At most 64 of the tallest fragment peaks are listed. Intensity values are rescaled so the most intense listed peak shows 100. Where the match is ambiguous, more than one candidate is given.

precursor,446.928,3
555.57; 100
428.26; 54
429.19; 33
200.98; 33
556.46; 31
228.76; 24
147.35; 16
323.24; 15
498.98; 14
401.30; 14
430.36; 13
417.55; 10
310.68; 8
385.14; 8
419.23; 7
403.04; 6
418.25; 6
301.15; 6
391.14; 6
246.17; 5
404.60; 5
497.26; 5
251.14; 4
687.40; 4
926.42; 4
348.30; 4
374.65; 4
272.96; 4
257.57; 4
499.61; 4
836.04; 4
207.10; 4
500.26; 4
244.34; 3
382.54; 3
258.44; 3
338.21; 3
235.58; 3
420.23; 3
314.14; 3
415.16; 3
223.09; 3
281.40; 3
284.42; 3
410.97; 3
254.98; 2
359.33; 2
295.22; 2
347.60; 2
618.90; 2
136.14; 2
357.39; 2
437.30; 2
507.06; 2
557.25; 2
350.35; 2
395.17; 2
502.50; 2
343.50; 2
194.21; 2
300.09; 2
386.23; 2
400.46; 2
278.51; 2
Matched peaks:
| m/z | ion |
|---|---|
| 147.35 | y(1) +K |
| 926.42 | y(7) |
| 498.98 | y(8)^2 +A |
| 555.57 | y(9)^2 +L |
| 228.76 | b(2) +DI |
| 395.17 | b(4)-18 |
| 200.98 | a(2) |
| 314.14 | a(3) |
Leading candidate: DILAFYDILKK (prob. 90%)
Modified residues: none; Theoretical neutral mass: 1337.7595 Da; Share of listed intensity explained: 37%; Source protein: Probable dual-specificity RNA methyltransferase RlmN (rlmN, A0A2T5IPN4); Location: 312-322; Taxon: Trichococcus patagoniensis; Residues the ladder does not order: D1-I2, F5-K10

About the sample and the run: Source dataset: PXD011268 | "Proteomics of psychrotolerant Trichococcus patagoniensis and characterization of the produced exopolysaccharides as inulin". The biological source of the sample is Trichococcus patagoniensis. Digestion of the proteins employed trypsin. Acquisition: CID on LTQ Orbitrap. Fragment tolerance: 0.5 m/z.